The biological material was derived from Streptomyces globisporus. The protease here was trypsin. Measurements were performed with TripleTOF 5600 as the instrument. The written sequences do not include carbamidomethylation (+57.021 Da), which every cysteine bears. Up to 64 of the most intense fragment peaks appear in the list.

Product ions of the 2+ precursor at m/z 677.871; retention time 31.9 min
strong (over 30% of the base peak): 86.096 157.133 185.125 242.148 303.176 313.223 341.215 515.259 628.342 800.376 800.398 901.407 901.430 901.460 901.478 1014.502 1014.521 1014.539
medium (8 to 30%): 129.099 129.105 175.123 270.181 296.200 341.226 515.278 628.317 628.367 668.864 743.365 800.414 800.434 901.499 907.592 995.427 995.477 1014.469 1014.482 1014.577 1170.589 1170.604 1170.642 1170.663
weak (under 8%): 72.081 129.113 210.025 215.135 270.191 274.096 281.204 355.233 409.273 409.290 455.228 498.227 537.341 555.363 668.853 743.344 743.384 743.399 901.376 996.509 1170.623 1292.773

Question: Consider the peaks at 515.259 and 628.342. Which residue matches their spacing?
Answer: A difference of 113.083 is observed; it matches leucine or isoleucine (L/I), residue mass 113.084.

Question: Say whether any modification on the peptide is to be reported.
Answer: No.

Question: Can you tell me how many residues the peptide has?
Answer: Residue count: 14.

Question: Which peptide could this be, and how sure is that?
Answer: ALGVLTGDIPDGAR (confident, 99%)

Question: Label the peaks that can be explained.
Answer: 303.176 (y3); 515.259 (y5); 628.342 (y6); 743.365 (y7); 800.398 (y8); 901.430 (y9); 1014.521 (y10); 1170.604 (y12); 185.125 (b2); 242.148 (b3); 341.215 (b4); 498.227 (y5-NH3); 996.509 (y10-H2O); 537.341 (b6-H2O); 157.133 (a2); 313.223 (a4); 668.864 (p-H2O++); 270.181 (int(LGV)); 72.081 (immonium V); 86.096 (immonium L/I); 129.113 (immonium R)

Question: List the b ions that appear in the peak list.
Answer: b2, b3 and b4.

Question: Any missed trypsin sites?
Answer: No.

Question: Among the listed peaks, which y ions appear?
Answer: y3, y5, y6, y7, y8, y9, y10 and y12.